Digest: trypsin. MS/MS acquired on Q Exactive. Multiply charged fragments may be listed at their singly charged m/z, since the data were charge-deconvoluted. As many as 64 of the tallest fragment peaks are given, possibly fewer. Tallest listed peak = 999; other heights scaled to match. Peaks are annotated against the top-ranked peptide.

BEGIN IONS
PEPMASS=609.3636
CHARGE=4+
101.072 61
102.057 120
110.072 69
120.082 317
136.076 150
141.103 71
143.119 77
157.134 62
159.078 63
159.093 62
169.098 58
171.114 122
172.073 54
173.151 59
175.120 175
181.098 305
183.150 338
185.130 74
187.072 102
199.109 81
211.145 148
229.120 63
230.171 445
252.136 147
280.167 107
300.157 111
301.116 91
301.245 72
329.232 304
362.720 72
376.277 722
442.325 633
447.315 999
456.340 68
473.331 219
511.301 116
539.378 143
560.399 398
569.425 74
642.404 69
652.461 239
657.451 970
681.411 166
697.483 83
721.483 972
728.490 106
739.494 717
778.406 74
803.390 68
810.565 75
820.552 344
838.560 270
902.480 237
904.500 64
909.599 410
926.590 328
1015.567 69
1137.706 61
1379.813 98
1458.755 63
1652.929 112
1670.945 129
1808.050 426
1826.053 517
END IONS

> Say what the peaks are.
| m/z | ion |
|---|---|
| 376.277 | y1+ |
| 447.315 | y2+ |
| 560.399 | y3+ |
| 657.451 | y4+ |
| 728.490 | y5+ |
| 926.590 | y7+ |
| 442.325 | b2+ |
| 539.378 | b3+ |
| 652.461 | b4+ |
| 739.494 | b5+ |
| 838.560 | b6+ |
| 909.599 | b7+ |
| 1137.706 | b9+ |
| 1379.813 | b12+ |
| 721.483 | b5-H2O+ |
| 820.552 | b6-H2O+ |
| 301.245 | a1+ |
| 810.565 | a6+ |
| 141.103 | internal AP-CO |
| 143.119 | internal VA-CO |
| 157.134 | internal AL-CO |
| 159.078 | internal DA-CO |
| 169.098 | internal AP |
| 171.114 | internal VA |
| 172.073 | internal NG |
| 181.098 | internal PT-H2O |
| 183.150 | internal LP-CO |
| 185.130 | internal AL |
| 187.072 | internal DA |
| 199.109 | internal PT |
| 211.145 | internal LP |
| 229.120 | internal LD |
| 300.157 | internal ALD |
| 301.116 | internal DAN |
| 102.057 | immonium E |
| 230.171 | tag ion |

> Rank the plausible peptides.
  [+229.1629]-VLPLSVALDANGEPTAPLAK[+229.1629] 99%

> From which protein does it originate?
Glycine--tRNA ligase beta subunit (glyS, Q0KEA0), residues 79 to 98.